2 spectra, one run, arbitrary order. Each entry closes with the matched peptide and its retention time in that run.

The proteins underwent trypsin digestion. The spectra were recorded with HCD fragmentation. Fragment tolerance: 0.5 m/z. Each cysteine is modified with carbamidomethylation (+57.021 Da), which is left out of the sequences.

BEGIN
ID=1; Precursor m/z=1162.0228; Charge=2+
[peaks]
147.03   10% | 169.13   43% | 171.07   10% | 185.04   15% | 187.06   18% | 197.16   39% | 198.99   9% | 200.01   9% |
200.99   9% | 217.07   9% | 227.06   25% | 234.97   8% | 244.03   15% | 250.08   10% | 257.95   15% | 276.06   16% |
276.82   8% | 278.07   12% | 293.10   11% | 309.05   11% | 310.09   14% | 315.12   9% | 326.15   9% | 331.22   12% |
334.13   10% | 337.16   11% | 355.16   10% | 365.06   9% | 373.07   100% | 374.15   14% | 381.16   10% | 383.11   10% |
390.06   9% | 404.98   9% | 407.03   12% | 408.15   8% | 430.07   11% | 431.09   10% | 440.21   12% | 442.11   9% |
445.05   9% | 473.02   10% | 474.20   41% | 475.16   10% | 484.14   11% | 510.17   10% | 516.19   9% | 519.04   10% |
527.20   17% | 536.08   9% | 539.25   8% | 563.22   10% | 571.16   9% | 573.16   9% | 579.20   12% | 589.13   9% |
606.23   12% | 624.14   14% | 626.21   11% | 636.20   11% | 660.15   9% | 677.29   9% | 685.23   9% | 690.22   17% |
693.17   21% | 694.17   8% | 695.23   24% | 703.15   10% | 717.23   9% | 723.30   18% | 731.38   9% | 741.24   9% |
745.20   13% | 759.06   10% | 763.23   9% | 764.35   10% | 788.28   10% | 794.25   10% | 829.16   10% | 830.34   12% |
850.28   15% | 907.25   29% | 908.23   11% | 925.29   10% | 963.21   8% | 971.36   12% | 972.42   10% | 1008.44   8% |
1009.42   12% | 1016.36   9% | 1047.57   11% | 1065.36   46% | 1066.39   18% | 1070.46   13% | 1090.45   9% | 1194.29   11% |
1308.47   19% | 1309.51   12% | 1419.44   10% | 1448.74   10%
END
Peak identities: 147.03 (y(1)), 276.06 (y(2)), 373.07 (y(3)), 474.20 (y(4)), 589.13 (y(5)), 690.22 (y(6)), 850.28 (y(7)), 907.25 (y(8)), 1008.44 (y(9)), 1065.36 (y(10)), 1194.29 (y(11)), 1308.47 (y(12)), 197.16 (b(2)), 723.30 (b(7)), 355.16 (y(3)-18), 571.16 (y(5)-18), 1419.44 (y(13)-18), 278.07 (b(3)-18), 169.13 (a(2)), 381.16 (a(4)), 695.23 (a(7)), 374.15 (y(3) M+1), 475.16 (y(4) M+1), 908.23 (y(8) M+1), 1066.39 (y(10) M+1), 1309.51 (y(12) M+1)
Ranking:
- VPVLAENYENEGTGCTDTPEK (0.99)
Recorded at 79.0 min

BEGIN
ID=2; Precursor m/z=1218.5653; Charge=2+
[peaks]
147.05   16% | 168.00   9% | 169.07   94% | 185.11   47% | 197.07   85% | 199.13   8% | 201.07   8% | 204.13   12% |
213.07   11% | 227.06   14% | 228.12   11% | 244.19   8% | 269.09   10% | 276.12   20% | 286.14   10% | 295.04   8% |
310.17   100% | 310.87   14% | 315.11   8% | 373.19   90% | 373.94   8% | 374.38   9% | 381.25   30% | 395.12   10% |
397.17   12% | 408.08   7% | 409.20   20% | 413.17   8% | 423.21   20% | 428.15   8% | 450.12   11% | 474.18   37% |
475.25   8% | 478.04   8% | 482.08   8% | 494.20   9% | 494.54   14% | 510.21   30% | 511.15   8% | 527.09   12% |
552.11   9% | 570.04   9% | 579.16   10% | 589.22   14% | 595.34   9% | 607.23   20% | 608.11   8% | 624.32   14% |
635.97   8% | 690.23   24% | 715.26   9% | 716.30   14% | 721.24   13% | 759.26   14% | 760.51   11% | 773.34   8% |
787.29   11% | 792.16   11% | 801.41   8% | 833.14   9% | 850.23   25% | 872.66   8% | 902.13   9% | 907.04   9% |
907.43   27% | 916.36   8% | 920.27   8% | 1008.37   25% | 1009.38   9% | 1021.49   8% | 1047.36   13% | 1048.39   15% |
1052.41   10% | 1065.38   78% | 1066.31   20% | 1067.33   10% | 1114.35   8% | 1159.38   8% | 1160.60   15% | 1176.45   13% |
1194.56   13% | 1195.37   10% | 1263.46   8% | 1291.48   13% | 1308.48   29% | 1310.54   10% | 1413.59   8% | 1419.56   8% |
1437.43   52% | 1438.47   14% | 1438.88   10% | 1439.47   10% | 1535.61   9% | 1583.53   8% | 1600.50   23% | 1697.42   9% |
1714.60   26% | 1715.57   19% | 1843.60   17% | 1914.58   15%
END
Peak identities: 147.05 (y(1)), 276.12 (y(2)), 373.19 (y(3)), 474.18 (y(4)), 589.22 (y(5)), 690.23 (y(6)), 850.23 (y(7)), 907.43 (y(8)), 1008.37 (y(9)), 1065.38 (y(10)), 1194.56 (y(11)), 1308.48 (y(12)), 1437.43 (y(13)), 1600.50 (y(14)), 1714.60 (y(15)), 1843.60 (y(16)), 1914.58 (y(17)), 213.07 (b(2)), 310.17 (b(3)), 409.20 (b(4)), 1047.36 (y(10)-18), 1048.39 (y(10)-17), 1176.45 (y(11)-18), 1291.48 (y(12)-17), 1419.56 (y(13)-18), 1583.53 (y(14)-17), 185.11 (a(2)), 381.25 (a(4)), 494.20 (a(5)), 475.25 (y(4) M+1), 1009.38 (y(9) M+1), 1066.31 (y(10) M+1), 1195.37 (y(11) M+1), 1438.47 (y(13) M+1), 1715.57 (y(15) M+1)
Ranking:
- LVPVLAENYENEGTGCTDTPEK (0.99)
Recorded at 53.9 min